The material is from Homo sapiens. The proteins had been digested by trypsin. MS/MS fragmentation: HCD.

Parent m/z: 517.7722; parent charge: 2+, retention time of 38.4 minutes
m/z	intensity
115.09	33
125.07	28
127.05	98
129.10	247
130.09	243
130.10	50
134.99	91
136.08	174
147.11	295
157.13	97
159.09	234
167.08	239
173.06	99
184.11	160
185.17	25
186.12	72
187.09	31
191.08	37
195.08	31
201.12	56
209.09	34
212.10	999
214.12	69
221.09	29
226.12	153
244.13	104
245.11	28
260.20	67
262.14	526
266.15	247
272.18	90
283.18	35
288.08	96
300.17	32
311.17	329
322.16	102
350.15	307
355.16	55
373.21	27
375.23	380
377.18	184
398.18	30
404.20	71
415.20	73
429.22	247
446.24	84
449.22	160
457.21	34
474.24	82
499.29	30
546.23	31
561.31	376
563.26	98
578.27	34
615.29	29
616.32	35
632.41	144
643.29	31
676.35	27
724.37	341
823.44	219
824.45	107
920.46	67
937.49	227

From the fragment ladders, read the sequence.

The precursor appears at m/z 517.7722 with charge 2+; its neutral mass is 1033.530 Da.

y series, C-terminal residue first, counted from water plus a proton (19.018):
y1 147.11: +128.09 = K
y2 262.14: +115.03 = tentatively D
y3 375.23: +113.09 = L/I
y4 561.31: +186.08 = W
y5 724.37: +163.06 = Y
y6 823.44: +99.07 = V
y7 937.49: +114.05 = N
Subtracting the last y ion from MH+: 97.05 = P

b series (read from the N-terminus; start 1.007, a proton):
b2 212.10: +211.09 = possibly N + P
b3 311.17: +99.07 = V
b4 474.24: +163.07 = Y

Combined: PNVYWL[115.03 Da]K. These steps give only the mass of each gap. Any L could be I.

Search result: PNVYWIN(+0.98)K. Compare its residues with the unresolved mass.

115.03: N(+0.98), 115.027 by calculation
Whole peptide: calculated 1033.523 Da, measured 1033.530.

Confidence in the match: confident, 99%
Peak identities: 129.10 y1-18, 130.09 y1-17, 136.08 imm(Y), 147.11 y1, 159.09 imm(W), 184.11 a2, 186.12 NV-28 internal, 195.08 b2-17, 212.10 b2, 214.12 NV internal, 244.13 y2-18, 245.11 y2-17, 262.14 y2, 272.18 WI-28 internal, 283.18 a3, 300.17 WI internal, 311.17 b3, 322.16 YW-28 internal, 350.15 YW internal, 375.23 y3, 377.18 NVY internal, 415.20 WIN(+0.98) internal, 446.24 a4, 449.22 VYW internal, 457.21 b4-17, 474.24 b4, 561.31 y4, 563.26 NVYW internal, 578.27 YWIN(+0.98) internal, 643.29 b5-17, 724.37 y5, 823.44 y6, 920.46 y7-17, 937.49 y7